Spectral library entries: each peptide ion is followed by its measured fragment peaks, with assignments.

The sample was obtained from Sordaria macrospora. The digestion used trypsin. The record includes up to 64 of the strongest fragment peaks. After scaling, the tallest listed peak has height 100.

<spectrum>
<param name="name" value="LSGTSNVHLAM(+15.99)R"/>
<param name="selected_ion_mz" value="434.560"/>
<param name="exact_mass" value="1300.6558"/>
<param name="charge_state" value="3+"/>
<masses>173.128 643.332 129.102 579.334 201.123 110.071 120.081 575.297 147.112 594.791 506.275 239.082 175.119 210.949 98.981 442.277 393.190 551.274 678.397 329.192 562.791 102.055 668.315 166.086 259.164 136.076 472.241 604.310 471.330 879.473 669.432 196.409 288.202 554.277 402.702 440.245 1132.582 489.281 131.081 742.403 149.023 159.092 196.431 159.076 341.221 290.172 585.783 792.447 519.279 491.207 519.768 260.195 403.154 703.377 208.953 101.071 126.445 546.249 240.135 629.364 490.769 186.122 116.070 212.947</masses>
<heights>100 85 83 75 70 50 44 40 39 39 35 34 34 33 30 29 29 28 27 26 23 23 22 19 18 16 15 15 14 14 13 12 11 10 10 10 9 9 9 9 9 9 8 8 8 8 8 8 8 8 8 8 8 7 7 7 7 7 7 7 6 6 6 6</heights>
<ion>"a(2)" "y(5)" "" "y(5)-CH4SO" "b(2)" "imm(H)" "" "" "" "y(11)²⁺" "y(4)" "" "y(1)" "" "" "y(4)-CH4SO" "y(3)" "y(10)²⁺" "" "y(3)-CH4SO" "y(11)-CH4SO²⁺" "" "" "" "" "" "y(8)²⁺" "" "" "y(8)-CH4SO" "" "" "" "" "" "y(8)-CH4SO²⁺" "" "" "" "y(6)" "" "" "" "" "" "" "y(11)-H2O²⁺" "y(7)-CH4SO" "y(10)-CH4SO²⁺" "" "" "" "" "" "" "" "" "" "b(3)-H2O" "" "" "" "" ""</ion>
</spectrum>
Match confidence: very strong, 99%

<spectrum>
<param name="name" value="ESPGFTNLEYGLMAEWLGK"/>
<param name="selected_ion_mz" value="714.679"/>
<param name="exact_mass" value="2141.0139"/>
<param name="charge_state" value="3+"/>
<masses>834.420 703.377 1004.523 1167.592 503.297 204.135 632.342 759.366 317.218 159.092 947.502 828.386 979.455 630.324 1195.526 517.241 975.437 500.207 387.166 846.397 903.433 518.225 742.349 733.318 403.198 1926.921 1297.647 189.087 631.310 472.220 688.310 171.077 199.071 385.187 957.430 614.320 1093.519 221.092 1178.497 613.299 332.126 217.083 353.144 490.221 274.155 958.420 1296.610 155.082 801.389 922.420 243.134 216.098 962.430 334.177 601.261 1308.585 499.229 272.175 940.404 186.124 716.289 1092.528 175.090 203.085</masses>
<heights>100 92 61 46 41 39 35 35 31 27 21 19 18 17 17 17 17 16 16 15 14 12 12 11 10 9 9 9 9 9 8 8 8 8 7 7 7 7 7 7 7 7 7 7 7 7 6 6 6 6 6 6 6 5 5 5 5 5 5 5 4 4 4 4</heights>
<ion>"y(7)" "y(6)" "y(9)" "y(10)" "y(4)" "y(2)" "y(5)" "" "y(3)" "imm(W)" "y(8)" "b(8)-H2O" "" "PGFTNL internal" "b(11)" "PGFTN internal" "b(9)" "b(5)-H2O" "AEW internal" "b(8)" "" "b(5)" "" "b(7)" "PGFT internal" "" "" "a(2)" "" "" "" "" "b(2)-H2O" "" "b(9)-H2O" "y(5)-H2O" "" "YG internal" "b(11)-NH3" "" "MAE internal" "b(2)" "b(4)-H2O" "" "" "b(9)-NH3" "y(11)" "PG internal" "" "" "LE internal" "TN internal" "" "YGL internal" "b(6)-H2O" "" "" "" "" "y(2)-H2O" "b(7)-NH3" "" "MA-CO internal" "MA internal"</ion>
</spectrum>
Match confidence: very strong, 99%

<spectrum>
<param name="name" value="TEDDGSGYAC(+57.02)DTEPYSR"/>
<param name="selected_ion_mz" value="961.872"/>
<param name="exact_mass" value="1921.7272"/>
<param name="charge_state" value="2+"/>
<masses>522.267 1098.450 1027.414 1319.539 1318.536 752.357 1262.516 203.103 867.385 1463.590 1406.566 1693.650 231.097 898.409 1261.502 1578.609 651.309 1462.587 175.119 1405.551 461.150 346.124 262.152 644.212 807.275 626.201 505.240 569.181 168.065 587.192 204.086 1010.392 136.073 401.212 328.111 825.288 1100.443 138.054 213.087 797.281 399.114 185.092 500.161 1675.628 779.281 1577.627 1080.441 342.095 878.310 789.263 551.176 414.125 850.354 648.233 198.117 1388.552 163.060 1464.567 231.061 861.302 140.070 443.140 860.288 425.214</masses>
<heights>100 90 58 42 36 35 30 25 24 23 23 22 19 16 15 15 14 13 9 9 9 9 8 7 7 7 6 5 5 4 4 4 4 3 3 3 3 3 3 3 3 3 3 3 3 3 2 2 2 2 2 2 2 2 2 2 2 2 2 2 2 2 2 2</heights>
<ion>"y(4)" "y(9)" "y(8)" "y(11) iso1" "y(11)" "y(6)" "" "a(2)" "y(7)" "y(13) iso1" "" "" "b(2)" "" "" "" "y(5)" "y(13)" "y(1)" "" "b(4)" "b(3)" "y(2)" "b(7)-H2O" "b(8)-H2O" "" "y(4)-NH3" "" "" "b(6)-H2O" "" "y(8)-NH3" "" "" "b(3)-H2O" "b(8)" "" "" "b(2)-H2O" "" "" "" "b(5)-H2O" "y(15)-NH3" "" "y(14)" "y(9)-H2O" "" "b(9)-H2O" "" "" "" "y(7)-NH3" "" "" "y(12)-NH3" "" "" "DD internal" "" "" "b(4)-H2O" "" "y(3)"</ion>
</spectrum>
Match confidence: very strong, 99%

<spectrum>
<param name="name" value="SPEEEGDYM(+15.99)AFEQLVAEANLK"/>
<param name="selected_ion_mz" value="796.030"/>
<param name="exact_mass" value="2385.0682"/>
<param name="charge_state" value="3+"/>
<masses>744.422 645.357 1125.401 907.331 857.507 1054.374 445.276 574.321 744.268 1107.385 968.545 277.118 374.239 985.570 1055.364 1114.611 240.098 1115.601 889.322 986.560 258.108 1272.457 572.219 191.118 219.113 1036.355 405.176 260.196 357.212 314.133 249.124 356.144 348.156 386.166 201.087 443.177 879.336 1097.599 1530.545 657.234 1261.681 353.183 227.102 185.092 499.252 1262.653 185.165 726.255 1402.500 371.191 1079.573 554.195 1062.382 242.150 395.230 1089.368 752.266 427.305 570.318 531.955 198.059 1756.445 189.786 171.112</masses>
<heights>100 88 60 48 45 41 29 25 22 19 18 16 16 15 14 13 11 10 10 9 9 8 7 7 7 7 6 6 6 6 6 5 5 5 4 4 4 4 4 4 3 3 3 3 3 3 3 3 3 2 2 2 2 2 2 2 2 2 2 2 2 2 2 2</heights>
<ion>"y(7)" "y(6)" "b(10)" "b(8)" "y(8)" "b(9)" "y(4)" "y(5)" "b(7)" "b(10)-H2O" "y(9)-NH3" "FE internal" "y(3)" "y(9)" "" "y(10)" "EQ-H2O internal" "" "b(8)-H2O" "" "EQ internal" "b(11)" "b(5)" "AF-CO internal" "AF internal" "b(9)-H2O" "FEQ internal" "y(2)" "y(3)-NH3" "b(3)" "FE-CO internal" "PEE internal" "AFE internal" "AEAN internal" "AE internal" "b(4)" "a(8)" "" "" "PEEEGD internal" "y(11)" "EQL-H2O internal" "PE internal" "b(2)" "" "" "" "b(7)-H2O" "" "EQL internal" "" "" "" "QL internal" "" "" "" "" "" "" "" "" "" "VA internal"</ion>
</spectrum>
Match confidence: very strong, 99%

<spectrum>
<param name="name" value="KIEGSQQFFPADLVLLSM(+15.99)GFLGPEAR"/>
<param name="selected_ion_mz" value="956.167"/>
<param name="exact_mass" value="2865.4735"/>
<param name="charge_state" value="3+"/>
<masses>529.272 1080.515 1065.536 1016.519 846.447 642.355 284.124 1306.672 472.252 1193.588 246.155 918.472 1348.635 1129.596 1461.716 1194.609 397.206 993.466 1242.672 1561.797 496.276 789.422 1130.582 994.484 1560.783 790.416 2632.319 1674.866 929.481 1982.668 1133.587 1048.505 771.395 609.358 906.688 1037.533 286.175 199.177 512.243 213.159 544.267 371.224 730.071 431.193 658.822 292.094 318.186 365.170 206.844</masses>
<heights>100 80 72 62 60 47 42 33 28 25 23 20 19 18 18 18 16 15 15 15 13 12 9 6 6 6 5 5 5 5 4 4 4 3 3 3 3 3 3 3 3 2 2 2 2 2 2 2 2</heights>
<ion>"y(5)" "y(10)" "b(9)" "y(10)-CH4SO" "y(8)" "y(6)" "PAD internal" "y(12)" "y(4)" "y(11)" "y(2)" "b(8)" "b(12)" "y(11)-CH4SO" "b(13)" "" "PADL internal" "y(9)" "y(12)-CH4SO" "" "PADLV internal" "y(7)" "" "" "b(14)" "" "" "" "y(9)-CH4SO" "" "" "b(9)-NH3" "b(7)" "PADLVL internal" "" "a(9)" "" "" "y(5)-NH3" "LV internal" "" "b(3)" "" "FPAD internal" "" "SM(+15.99)G internal" "" "" ""</ion>
</spectrum>
Match confidence: very strong, 99%

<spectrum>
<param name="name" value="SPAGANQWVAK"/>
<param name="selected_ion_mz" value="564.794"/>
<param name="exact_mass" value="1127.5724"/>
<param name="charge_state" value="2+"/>
<masses>873.458 944.495 157.097 185.092 218.150 521.277 256.129 745.398 147.113 816.436 503.296 141.102 169.097 129.102 238.118 317.218 313.151 130.086 631.356 159.092 243.108 727.350 710.326 384.188 84.082 226.118 626.289 356.194 656.314 257.124 196.690 429.187 200.139 314.146 528.255 557.241 522.233 297.155 599.292 366.177 539.260 130.065 609.266 812.362 622.266 611.263 911.425 628.294 824.393 927.460 583.259 414.214 795.321 639.286 371.169 529.244 784.369 126.464 725.327 582.275 512.233 515.259 594.250 523.200</masses>
<heights>100 90 82 77 38 32 30 26 24 20 19 17 16 15 14 14 11 10 10 8 8 7 7 6 6 6 6 5 5 5 4 4 4 3 3 3 3 3 3 3 3 3 3 3 2 2 2 2 2 2 2 2 2 2 2 2 2 2 2 2 2 2 2 2</heights>
<ion>"y(8)" "y(9)" "a(2)" "b(2)" "y(2)" "y(10)²⁺" "b(3)" "y(6)" "y(1)" "y(7)" "y(4)" "PA-CO internal" "PA internal" "y(1)-H2O" "b(3)-H2O" "y(3)" "b(4)" "y(1)-NH3" "y(5)" "imm(W)" "NQ internal" "" "" "b(5)" "imm(K-NH3)" "PAG internal" "b(7)" "a(5)" "" "" "" "NQW internal" "y(2)-H2O" "ANQ internal" "NQWV internal" "" "" "PAGA internal" "" "b(5)-H2O" "PAGANQ internal" "" "b(7)-NH3" "b(8)" "" "" "" "" "" "y(9)-NH3" "" "QWV internal" "" "" "GANQ internal" "" "a(8)" "" "" "" "" "" "" ""</ion>
</spectrum>
Match confidence: very strong, 99%